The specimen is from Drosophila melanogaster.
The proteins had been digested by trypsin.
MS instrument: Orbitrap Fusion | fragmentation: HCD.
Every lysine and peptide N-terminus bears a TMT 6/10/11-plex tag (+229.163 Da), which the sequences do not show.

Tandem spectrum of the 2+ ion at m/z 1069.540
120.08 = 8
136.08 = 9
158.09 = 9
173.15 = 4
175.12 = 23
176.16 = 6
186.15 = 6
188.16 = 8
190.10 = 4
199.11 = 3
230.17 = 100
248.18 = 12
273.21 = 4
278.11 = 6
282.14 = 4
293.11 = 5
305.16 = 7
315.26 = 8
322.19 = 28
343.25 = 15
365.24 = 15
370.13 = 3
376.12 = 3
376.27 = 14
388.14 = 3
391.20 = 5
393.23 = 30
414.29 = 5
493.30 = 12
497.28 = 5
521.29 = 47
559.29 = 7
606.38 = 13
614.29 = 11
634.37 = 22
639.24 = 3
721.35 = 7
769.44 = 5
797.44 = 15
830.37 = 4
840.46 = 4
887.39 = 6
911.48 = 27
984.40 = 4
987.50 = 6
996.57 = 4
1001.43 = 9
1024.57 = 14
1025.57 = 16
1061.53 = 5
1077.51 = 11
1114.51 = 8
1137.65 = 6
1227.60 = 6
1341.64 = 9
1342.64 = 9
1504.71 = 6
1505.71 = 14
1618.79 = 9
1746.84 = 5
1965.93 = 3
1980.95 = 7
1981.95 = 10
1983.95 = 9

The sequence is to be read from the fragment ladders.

Given a precursor m/z of 1069.540 and a charge of 2+, the neutral mass equals 2137.065 Da.

y ladder as read from the C-terminus, with water plus a proton (19.018) as the base:
y1 175.12: +156.10 = R
y2 322.19: +147.07 = F
y4 614.29: +292.10 = possibly E + Y (order not shown)
y6 830.37: +216.08 = possibly C + L/I, or D + T, or E + S (order not shown)
y7 887.39: +57.02 = G
y8 1001.43: +114.04 = N
y9 1114.51: +113.08 = L/I
y10 1227.60: +113.09 = L/I
y11 1341.64: +114.04 = N
y12 1504.71: +163.07 = Y
Taking the last y ion from MH+ leaves 633.36 = unidentified residues

We read the b series from the N-terminus, starting from a proton (1.007):
b1 393.23: +392.22 = Y with the terminal +229.16
b2 521.29: +128.06 = Q
b3 634.37: +113.08 = L/I
b4 797.44: +163.07 = Y
b5 911.48: +114.04 = N
b6 1024.57: +113.09 = L/I
b7 1137.65: +113.08 = L/I

Combined: YQLYNLLNG[216.08][292.10]FR. These steps give only the mass of each gap. L stands for leucine or isoleucine, which have the same mass.

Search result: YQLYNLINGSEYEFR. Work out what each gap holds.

The gap of 216.08 is SE, calculated 216.075.
The gap of 292.10 is YE, calculated 292.106.
Whole peptide: calculated 2137.068 Da, measured 2137.065.

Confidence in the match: confident, 99%
Fragment matches: y(1) (175.12), y(2) (322.19), y(4) (614.29), y(6) (830.37), y(7) (887.39), y(8) (1001.43), y(9) (1114.51), y(10) (1227.60), y(11) (1341.64), y(12) (1504.71), b(1) (393.23), b(2) (521.29), b(3) (634.37), b(4) (797.44), b(5) (911.48), b(6) (1024.57), b(7) (1137.65), y(1)-NH3 (158.09), y(2)-NH3 (305.16), y(8)-NH3 (984.40), a(1) (365.24), a(2) (493.30), a(3) (606.38), a(4) (769.44), a(6) (996.57), int. YN (278.11), int. EY (293.11), int. NGSE (388.14), int. LYN (391.20), Imm-F (120.08), Imm-Y (136.08), whole tag (230.17), b(6)+i (1025.57), y(11)+i (1342.64)